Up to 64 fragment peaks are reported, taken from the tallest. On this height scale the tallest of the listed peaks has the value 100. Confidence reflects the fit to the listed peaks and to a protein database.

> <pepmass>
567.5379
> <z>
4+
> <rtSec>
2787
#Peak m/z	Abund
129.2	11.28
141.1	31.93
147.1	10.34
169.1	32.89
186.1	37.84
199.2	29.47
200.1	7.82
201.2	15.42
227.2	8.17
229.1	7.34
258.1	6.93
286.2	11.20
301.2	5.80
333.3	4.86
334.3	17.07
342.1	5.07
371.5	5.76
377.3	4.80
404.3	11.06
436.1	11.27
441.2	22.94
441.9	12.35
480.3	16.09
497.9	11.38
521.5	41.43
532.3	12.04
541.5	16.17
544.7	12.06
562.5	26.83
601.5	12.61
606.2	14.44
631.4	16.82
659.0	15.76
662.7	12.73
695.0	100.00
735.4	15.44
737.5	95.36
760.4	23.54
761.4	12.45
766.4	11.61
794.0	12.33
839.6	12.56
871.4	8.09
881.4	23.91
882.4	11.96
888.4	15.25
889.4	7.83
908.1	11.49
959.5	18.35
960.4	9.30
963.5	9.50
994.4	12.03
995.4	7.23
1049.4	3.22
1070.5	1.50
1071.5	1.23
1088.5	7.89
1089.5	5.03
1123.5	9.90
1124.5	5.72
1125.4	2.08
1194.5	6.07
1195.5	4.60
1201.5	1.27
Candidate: ANPGIHFDVDLEAQEVKAGEK - confident, 99%
Monoisotopic mass: 2266.1230 Da
Precursor mass error: -0.2 ppm
Explained intensity: 58%
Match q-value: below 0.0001
Residues the ladder does not order: A1-N2, G4-I5, D8-V9, G19-E20
Ion assignments:
129.2	y1-H2O+
147.1	y1+
169.1	b2-NH3+
186.1	b2+
227.2	b5++
258.1	y2-H2O+
333.3	y3+
404.3	y4+
480.3	y9++
532.3	y5+
544.7	y10++
601.5	y11++
631.4	y6+
659.0	y12++
662.7	y18+++
695.0	y19+++
737.5	b7+
760.4	y7+
761.4	y7+ isotope
766.4	y14++
839.6	y15++
871.4	y8-NH3+
888.4	y8+
889.4	y8+ isotope
908.1	y16++
959.5	y9+
960.4	y9+ isotope
1049.4	b10-NH3+
1070.5	y10-H2O+
1071.5	y10-H2O+ isotope
1088.5	y10+
1089.5	y10+ isotope
1201.5	y11+

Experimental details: Digest: trypsin. Instrument: Orbitrap Fusion; fragmentation: HCD. Fragment m/z values are accurate only to about 0.5.